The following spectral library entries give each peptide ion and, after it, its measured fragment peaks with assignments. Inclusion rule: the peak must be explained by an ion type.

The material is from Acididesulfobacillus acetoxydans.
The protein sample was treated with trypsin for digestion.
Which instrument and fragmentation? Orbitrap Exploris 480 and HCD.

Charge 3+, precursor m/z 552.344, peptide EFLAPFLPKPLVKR
120.081 100 immonium F
175.120 16 y(1)
249.124 14 a(2)
277.120 7 b(2)
372.194 5 b(3)-H2O
475.833 7 y(8)^2
597.890 17 y(10)^2
598.392 21 y(10)^2 13C
612.422 8 y(5)
633.412 10 y(11)^2
837.573 26 y(7)
Reliability: 99%

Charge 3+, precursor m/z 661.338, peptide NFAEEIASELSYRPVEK
102.056 15 immonium E
120.082 100 immonium F
129.103 62 y(1)-H2O
136.078 16 immonium Y
147.115 16 y(1)
234.124 92 a(2)
245.093 15 b(2)-NH3
262.121 27 b(2)
330.134 28 int. AEE
333.160 21 b(3)
604.314 17 y(10)^2
639.842 22 y(11)^2
696.381 17 y(12)^2
696.881 19 y(12)^2 13C
760.900 17 y(13)^2
860.945 47 y(15)^2
878.477 40 y(7)
991.572 21 y(8)
1207.638 37 y(10)
1278.679 22 y(11)
Reliability: 99%

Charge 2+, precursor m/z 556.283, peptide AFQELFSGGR
101.071 37 immonium Q
120.081 81 immonium F
175.120 17 y(1)
191.119 72 a(2)
219.113 28 b(2)
240.100 5 int. QE-H2O
258.111 17 int. QE
261.159 5 int. LF
276.136 13 int. FQ
289.164 16 y(3)
347.172 15 b(3)
359.169 6 y(4)-NH3
376.195 49 y(4)
438.224 58 y(8)-H2O^2
447.233 6 y(8)^2
476.214 16 b(4)
506.241 4 y(5)-NH3
512.254 5 y(9)-NH3^2
523.265 94 y(5)
636.350 76 y(6)
747.380 9 y(7)-H2O
765.393 100 y(7)
875.438 8 y(8)-H2O
876.423 32 y(8)-NH3
893.451 71 y(8)
Reliability: 99%